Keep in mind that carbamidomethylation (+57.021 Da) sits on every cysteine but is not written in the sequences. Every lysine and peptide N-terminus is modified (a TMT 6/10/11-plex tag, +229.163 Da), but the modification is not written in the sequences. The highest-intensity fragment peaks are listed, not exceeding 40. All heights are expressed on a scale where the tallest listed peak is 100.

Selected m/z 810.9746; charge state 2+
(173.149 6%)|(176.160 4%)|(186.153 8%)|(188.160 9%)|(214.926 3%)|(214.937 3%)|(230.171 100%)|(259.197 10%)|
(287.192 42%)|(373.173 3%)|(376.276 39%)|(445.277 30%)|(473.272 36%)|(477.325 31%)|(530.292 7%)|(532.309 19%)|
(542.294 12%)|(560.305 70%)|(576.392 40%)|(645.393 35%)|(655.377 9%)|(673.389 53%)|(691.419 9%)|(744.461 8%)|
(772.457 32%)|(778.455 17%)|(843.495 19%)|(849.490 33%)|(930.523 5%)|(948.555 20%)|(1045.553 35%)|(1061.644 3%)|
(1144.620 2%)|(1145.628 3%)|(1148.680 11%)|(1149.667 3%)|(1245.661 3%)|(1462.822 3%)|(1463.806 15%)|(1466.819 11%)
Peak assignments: {"376.276": "y1", "477.325": "y2", "576.392": "y3", "691.419": "y4", "778.455": "y5", "849.490": "y6", "948.555": "y7", "1061.644": "y8", "1148.680": "y9", "287.192": "b1", "473.272": "b2", "560.305": "b3", "673.389": "b4", "772.457": "b5", "843.495": "b6", "930.523": "b7", "1045.553": "b8", "1144.620": "b9", "1245.661": "b10", "542.294": "b3-H2O", "655.377": "b4-H2O", "259.197": "a1", "445.277": "a2", "532.309": "a3", "645.393": "a4", "744.461": "a5", "373.173": "internal VASD", "230.171": "whole tag", "1145.628": "b9+i"}
Rank 1: GWSIVASDVTK
Match confidence: 99%
Chemical formula: C68[13C]8H123N15[15N]2O21; Calculated monoisotopic mass: 1619.9289 Da; Precursor error: +3.6 ppm; Explained intensity: 91%; Backbone bonds with an ion: 10 of 10; Protein: Titin (Ttn, A2ASS6); Residues: 19836-19846; Species: Mus musculus

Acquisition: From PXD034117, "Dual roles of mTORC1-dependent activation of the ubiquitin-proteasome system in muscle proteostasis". Species: Mus musculus. Conditions of this sample: material: skeletal muscle. The protein sample was treated with trypsin for digestion. These spectra were measured on Q Exactive HF.